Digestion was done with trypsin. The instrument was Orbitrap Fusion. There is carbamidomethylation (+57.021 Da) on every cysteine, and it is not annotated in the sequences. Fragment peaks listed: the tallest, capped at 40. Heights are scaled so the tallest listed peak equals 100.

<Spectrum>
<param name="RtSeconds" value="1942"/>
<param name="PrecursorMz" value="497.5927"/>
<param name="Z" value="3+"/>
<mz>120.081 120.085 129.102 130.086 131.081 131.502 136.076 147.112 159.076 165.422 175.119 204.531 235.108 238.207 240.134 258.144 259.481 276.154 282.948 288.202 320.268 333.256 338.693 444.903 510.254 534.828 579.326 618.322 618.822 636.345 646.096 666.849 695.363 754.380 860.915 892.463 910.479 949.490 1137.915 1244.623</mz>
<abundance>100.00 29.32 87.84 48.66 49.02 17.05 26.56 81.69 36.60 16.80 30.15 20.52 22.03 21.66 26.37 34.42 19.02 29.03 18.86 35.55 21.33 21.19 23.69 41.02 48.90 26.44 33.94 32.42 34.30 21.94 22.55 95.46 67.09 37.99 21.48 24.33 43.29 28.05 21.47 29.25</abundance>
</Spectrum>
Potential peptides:
  TGPVRPEPFSFEK (prob. 99%)
Modifications: none; Formula: C69H103N17O20; Mass error: -0.2 ppm; Intensity explained: 61%; Backbone bonds with an ion: 7 of 12
Labelled peaks: imm(F) 120.081, y1-H2O 129.102, y1-NH3 130.086, a2 131.081, y1 147.112, b2 159.076, int. FS 235.108, y2-H2O 258.144, y2 276.154, y11+++ 444.903, y4 510.254, int. PVRPE 579.326, y10++ 618.322, y10++ iso1 618.822, y11++ 666.849, y12++ 695.363, y6 754.380